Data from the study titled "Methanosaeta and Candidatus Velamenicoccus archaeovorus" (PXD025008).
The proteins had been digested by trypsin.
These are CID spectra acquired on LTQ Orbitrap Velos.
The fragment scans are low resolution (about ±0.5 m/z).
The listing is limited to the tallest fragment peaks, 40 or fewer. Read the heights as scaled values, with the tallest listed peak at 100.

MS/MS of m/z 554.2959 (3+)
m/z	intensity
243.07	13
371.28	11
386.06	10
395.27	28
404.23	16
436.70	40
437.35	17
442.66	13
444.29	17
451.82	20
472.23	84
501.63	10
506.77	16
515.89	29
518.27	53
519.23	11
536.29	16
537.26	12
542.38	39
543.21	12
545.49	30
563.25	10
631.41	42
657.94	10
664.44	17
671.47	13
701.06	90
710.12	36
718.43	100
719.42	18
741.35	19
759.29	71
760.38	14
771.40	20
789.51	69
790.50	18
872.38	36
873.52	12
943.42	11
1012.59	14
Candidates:
1) LEGSVDSAIASLNGSIK (90%)
Mods: none; Intensity explained: 80%; Cleavages seen: 8 of 16; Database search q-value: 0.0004; Measured neutral mass: 1659.866 Da; Residues the ladder does not order: L1-E2, G3-A8, S15-K17
Matched peaks:
243.07	13	b2
371.28	11	b8-H2O²⁺
386.06	10	?
395.27	28	y8²⁺
404.23	16	y4
436.70	40	b9²⁺
437.35	17	?
442.66	13	?
444.29	17	?
451.82	20	y9²⁺
472.23	84	b10²⁺
501.63	10	?
506.77	16	b11-H2O²⁺
515.89	29	b11²⁺
518.27	53	y5
519.23	11	y5 isotope
536.29	16	?
537.26	12	?
542.38	39	?
543.21	12	?
545.49	30	?
563.25	10	b12-H2O²⁺
631.41	42	y6
657.94	10	b14²⁺
664.44	17	?
671.47	13	?
701.06	90	b15²⁺ or y15-H2O²⁺
710.12	36	y15²⁺
718.43	100	y7
719.42	18	y7 isotope
741.35	19	b8-H2O
759.29	71	b8
760.38	14	b8 isotope
771.40	20	y8-H2O
789.51	69	y8
790.50	18	y8 isotope
872.38	36	b9
873.52	12	b9 isotope
943.42	11	b10
1012.59	14	?